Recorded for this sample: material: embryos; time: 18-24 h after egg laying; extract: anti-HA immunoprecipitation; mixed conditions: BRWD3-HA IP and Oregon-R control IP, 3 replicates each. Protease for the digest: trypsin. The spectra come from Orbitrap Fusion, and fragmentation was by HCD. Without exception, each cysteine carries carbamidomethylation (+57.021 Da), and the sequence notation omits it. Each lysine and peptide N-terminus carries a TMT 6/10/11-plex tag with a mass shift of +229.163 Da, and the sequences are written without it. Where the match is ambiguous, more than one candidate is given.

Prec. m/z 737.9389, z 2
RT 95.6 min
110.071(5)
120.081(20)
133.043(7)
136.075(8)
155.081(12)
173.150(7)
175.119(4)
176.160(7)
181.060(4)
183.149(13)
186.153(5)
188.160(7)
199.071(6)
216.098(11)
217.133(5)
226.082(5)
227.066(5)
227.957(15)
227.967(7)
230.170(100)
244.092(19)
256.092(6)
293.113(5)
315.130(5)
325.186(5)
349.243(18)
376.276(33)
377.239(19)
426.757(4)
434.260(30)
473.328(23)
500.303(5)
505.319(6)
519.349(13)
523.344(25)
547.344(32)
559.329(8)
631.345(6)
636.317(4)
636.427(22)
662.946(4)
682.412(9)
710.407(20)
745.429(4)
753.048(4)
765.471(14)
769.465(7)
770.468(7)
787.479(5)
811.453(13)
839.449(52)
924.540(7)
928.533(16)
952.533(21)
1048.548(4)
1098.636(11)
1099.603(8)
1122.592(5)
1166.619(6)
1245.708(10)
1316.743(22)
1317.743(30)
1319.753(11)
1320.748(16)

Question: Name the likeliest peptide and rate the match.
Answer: FGLYELFK
Confidence: 99%
Could also be: nothing close

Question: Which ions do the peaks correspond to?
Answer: {"376.276": "y1", "523.344": "y2", "636.427": "y3", "765.471": "y4", "928.533": "y5", "1098.636": "y7", "377.239": "b1", "434.260": "b2", "547.344": "b3", "710.407": "b4", "839.449": "b5", "952.533": "b6", "1099.603": "b7", "349.243": "a1", "519.349": "a3", "682.412": "a4", "811.453": "a5", "924.540": "a6", "293.113": "int(YE)", "120.081": "Imm-F", "136.075": "Imm-Y", "230.170": "tag ion"}

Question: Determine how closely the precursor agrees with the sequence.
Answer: A theoretical m/z of 737.9391 puts the error at -0.3 ppm.